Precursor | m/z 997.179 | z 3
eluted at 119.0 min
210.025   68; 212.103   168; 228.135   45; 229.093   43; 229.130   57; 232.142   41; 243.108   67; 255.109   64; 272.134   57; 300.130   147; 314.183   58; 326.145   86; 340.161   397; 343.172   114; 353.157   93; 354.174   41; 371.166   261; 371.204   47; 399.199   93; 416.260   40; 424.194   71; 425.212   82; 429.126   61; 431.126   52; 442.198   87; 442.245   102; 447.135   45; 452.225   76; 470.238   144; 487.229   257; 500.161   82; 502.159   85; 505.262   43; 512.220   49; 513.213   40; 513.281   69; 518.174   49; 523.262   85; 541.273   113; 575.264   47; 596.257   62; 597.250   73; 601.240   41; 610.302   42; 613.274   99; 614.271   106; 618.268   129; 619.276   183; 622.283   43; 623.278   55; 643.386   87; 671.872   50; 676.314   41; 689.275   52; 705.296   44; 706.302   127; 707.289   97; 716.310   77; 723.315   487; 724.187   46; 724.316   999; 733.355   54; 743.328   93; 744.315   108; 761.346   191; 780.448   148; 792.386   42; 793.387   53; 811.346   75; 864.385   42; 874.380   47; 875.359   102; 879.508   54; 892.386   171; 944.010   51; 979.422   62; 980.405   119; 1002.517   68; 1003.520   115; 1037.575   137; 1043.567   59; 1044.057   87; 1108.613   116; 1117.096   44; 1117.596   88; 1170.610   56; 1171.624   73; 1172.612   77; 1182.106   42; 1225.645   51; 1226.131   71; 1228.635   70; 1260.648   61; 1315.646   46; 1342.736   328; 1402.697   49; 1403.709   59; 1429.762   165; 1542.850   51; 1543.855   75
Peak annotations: b3 = 228.135, int(GGGG) = 229.093, int(AGGG) = 243.108, a6 = 371.204, b6 = 399.199, y3 = 416.260, b7-18 = 452.225, b7 = 470.238, a8 = 513.281, b8-18 = 523.262, b8 = 541.273, b9-18 = 610.302, y5 = 643.386, y12^2 = 671.872, y6 = 780.448, y7 = 879.508, y18^2 = 944.010, y9 = 1037.575, y20^2 = 1043.567, y10 = 1108.613, y21^2 = 1117.096, y21^2 isotope = 1117.596, y22-18^2 = 1172.612, y11-17 = 1228.635, y24^2 = 1260.648, y12 = 1342.736, y13 = 1429.762, y14 = 1542.850, y14 isotope = 1543.855
Peptide call: VAGGGGAASEFAQSSGLLSPHASAVHNLLQR
Assignment confidence: 99%
Lower-ranked matches: none
Theoretical neutral mass: 2988.5166 Da | Share of listed intensity explained: 25% | Protein: SAM-dependent MTase RsmB/NOP-type domain-containing protein (LtaPh_1712800, A0A640KE08) | Protein positions: 308-338 | Protein's organism: Leishmania tarentolae | Observed mass: 2988.515 Da | Residues whose order the peaks leave open: V1-G3, S9-E10, A12-Q13, S14-L17, P20-H21, S23-A24, N27-L28, L29-R31

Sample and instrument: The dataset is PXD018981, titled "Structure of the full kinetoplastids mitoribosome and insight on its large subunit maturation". The study covers Leishmania tarentolae and Trypanosoma cruzi cruzi. Enzyme: trypsin. Instrument: Q Exactive; fragmentation: HCD.